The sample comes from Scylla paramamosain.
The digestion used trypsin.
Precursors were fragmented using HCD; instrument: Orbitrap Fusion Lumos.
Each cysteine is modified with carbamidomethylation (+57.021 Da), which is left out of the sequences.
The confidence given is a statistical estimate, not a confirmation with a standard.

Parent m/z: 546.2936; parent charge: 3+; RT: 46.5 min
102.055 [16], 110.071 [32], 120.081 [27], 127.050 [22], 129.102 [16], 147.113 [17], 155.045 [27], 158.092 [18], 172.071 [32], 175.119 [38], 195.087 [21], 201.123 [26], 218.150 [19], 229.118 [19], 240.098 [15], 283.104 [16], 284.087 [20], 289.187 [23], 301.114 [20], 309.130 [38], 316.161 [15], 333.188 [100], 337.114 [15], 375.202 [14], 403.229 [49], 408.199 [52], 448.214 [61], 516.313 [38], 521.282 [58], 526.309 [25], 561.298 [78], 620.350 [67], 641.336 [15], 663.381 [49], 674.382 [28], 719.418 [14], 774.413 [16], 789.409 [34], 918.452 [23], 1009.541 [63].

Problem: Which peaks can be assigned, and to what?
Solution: 102.055 is imm E | 110.071 is imm H | 158.092 is y1-17 | 175.119 is y1 | 195.087 is b2 | 201.123 is int. VE-28 | 229.118 is int. VE | 309.130 is b3 | 316.161 is y3-17 | 333.188 is y3 | 408.199 is b4 | 448.214 is y4 | 521.282 is b5 | 561.298 is y5 | 620.350 is b6 | 674.382 is y6 | 719.418 is b7 | 789.409 is y7 | 918.452 is y8

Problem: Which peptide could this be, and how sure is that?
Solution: GHNVLVVEDIIDTGR (prob. 99%)

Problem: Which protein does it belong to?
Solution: Hypoxanthine phosphoribosyltransferase (O3P69_014240, A0AAW0TB21), residues 126 to 140.

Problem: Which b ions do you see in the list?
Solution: b2, b3, b4, b5, b6 and b7.

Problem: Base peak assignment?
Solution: The signal at m/z 333.188 is annotated y3: the last 3 residues (TGR), charge 1+.